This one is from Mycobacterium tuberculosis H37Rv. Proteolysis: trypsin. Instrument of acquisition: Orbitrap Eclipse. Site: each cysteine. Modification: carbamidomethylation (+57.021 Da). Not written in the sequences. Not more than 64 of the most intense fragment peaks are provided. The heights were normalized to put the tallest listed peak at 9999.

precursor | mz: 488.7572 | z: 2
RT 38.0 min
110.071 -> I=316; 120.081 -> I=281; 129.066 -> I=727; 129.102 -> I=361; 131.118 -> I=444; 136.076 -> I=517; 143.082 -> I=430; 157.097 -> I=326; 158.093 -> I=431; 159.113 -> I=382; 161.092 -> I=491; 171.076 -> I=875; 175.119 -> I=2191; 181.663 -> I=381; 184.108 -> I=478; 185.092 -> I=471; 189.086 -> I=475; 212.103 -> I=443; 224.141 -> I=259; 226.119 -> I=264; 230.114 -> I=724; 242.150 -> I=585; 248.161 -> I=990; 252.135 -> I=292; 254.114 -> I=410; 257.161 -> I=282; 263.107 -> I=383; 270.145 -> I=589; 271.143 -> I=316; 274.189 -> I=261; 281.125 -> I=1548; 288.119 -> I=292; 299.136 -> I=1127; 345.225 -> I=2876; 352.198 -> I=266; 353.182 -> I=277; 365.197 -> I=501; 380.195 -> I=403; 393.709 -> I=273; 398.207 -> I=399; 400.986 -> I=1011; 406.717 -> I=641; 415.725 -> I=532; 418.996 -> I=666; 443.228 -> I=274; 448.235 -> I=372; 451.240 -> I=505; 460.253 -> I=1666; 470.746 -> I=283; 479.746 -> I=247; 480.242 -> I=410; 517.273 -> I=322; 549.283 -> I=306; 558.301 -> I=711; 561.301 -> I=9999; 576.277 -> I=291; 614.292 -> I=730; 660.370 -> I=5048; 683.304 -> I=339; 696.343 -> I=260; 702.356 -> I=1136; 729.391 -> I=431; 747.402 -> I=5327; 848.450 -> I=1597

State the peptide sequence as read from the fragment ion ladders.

With a charge of 2+, the precursor at m/z 488.7572 amounts to 975.500 Da as a neutral molecule.

Take water plus a proton (19.018) as the start and read the y series from the C-terminus:
y1 175.119: +156.101 = R
y2 274.189: +99.070 = V
y3 345.225: +71.036 = A
y4 460.253: +115.028 = D
y5 561.301: +101.048 = T
y6 660.370: +99.069 = V
y7 747.402: +87.032 = S
y8 848.450: +101.048 = T
Step from the final y ion to the whole peptide (MH+): 128.06 = a gap that could be Q, or A + G

b-ion ladder, read starting at the N-terminus, from a single proton (1.007):
b 129.066: +128.059 = a gap that could be Q, or A + G
b 230.114: +101.048 = T

Together the steps give [128.059]TSVTDAVR, with each open stretch written as its mass.

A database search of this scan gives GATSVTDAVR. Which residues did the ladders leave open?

GA weighs 128.059, for the gap of 128.059.
The whole peptide comes to 975.499 Da, against 975.500 measured.

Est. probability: 0.99
Explained peaks: y5+ = 561.30, y7+ = 747.40, y6+ = 660.37, y3+ = 345.23, y1+ = 175.12, y4+ = 460.25, y8+ = 848.45, b4-H2O+ = 299.14, int(TS-H2O) = 171.08, b2+ = 129.07, b3+ = 230.11, y8-H2O++ = 415.73, y9-H2O++ = 451.24, y7-H2O++ = 365.20, int(TS-CO) = 161.09, int(TS) = 189.09, b3-H2O+ = 212.10, y1-NH3+ = 158.09, y7-H2O+ = 729.39, p-NH3++ = 480.24, b5-H2O+ = 398.21, int(TDA) = 288.12, y2-NH3+ = 257.16, y4-NH3+ = 443.23, y2+ = 274.19